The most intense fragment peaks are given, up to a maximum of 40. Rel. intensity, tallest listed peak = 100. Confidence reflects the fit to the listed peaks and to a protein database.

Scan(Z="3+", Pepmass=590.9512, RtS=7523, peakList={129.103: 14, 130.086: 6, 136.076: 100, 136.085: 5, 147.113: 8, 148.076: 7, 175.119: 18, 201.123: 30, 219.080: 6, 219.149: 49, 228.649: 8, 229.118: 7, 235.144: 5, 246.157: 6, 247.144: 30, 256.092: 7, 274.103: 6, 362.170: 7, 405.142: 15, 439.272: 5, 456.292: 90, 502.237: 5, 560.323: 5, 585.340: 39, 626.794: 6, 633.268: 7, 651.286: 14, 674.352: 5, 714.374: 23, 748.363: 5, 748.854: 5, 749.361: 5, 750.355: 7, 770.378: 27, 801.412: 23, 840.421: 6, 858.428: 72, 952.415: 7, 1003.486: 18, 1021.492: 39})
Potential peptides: {"FVDASMVYGSEEPLAR": "very high, 99%"}
PTMs: none
Molecular formula: C78H119N19O26S
Theoretical neutral mass: 1769.8294 Da
Matched intensity: 81%
Cleavages seen: 11 of 15
Organism: Homo sapiens
Ions assigned: Imm-Y = 136.076, y1 = 175.119, internal SM = 219.080, a2 = 219.149, y4++ = 228.649, y2 = 246.157, b2 = 247.144, internal DAS-H2O = 256.092, internal DAS = 274.103, b3 = 362.170, internal DASM = 405.142, y4-NH3 = 439.272, y4 = 456.292, b5-H2O = 502.237, y5 = 585.340, b6-H2O = 633.268, b6 = 651.286, y6 = 714.374, b7 = 750.355, y7 = 801.412, y8-H2O = 840.421, y8 = 858.428, b9-H2O = 952.415, y9-H2O = 1003.486, y9 = 1021.492

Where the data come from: Species of origin: Homo sapiens. Sample conditions: material: peripheral blood mononuclear cell nuclear extract; treatment: none (nuclear proteome); extract: nuclear extract, FASP digest; method: label-free, SAX fractionation; fraction: SAX pH 4. Fragmentation = HCD.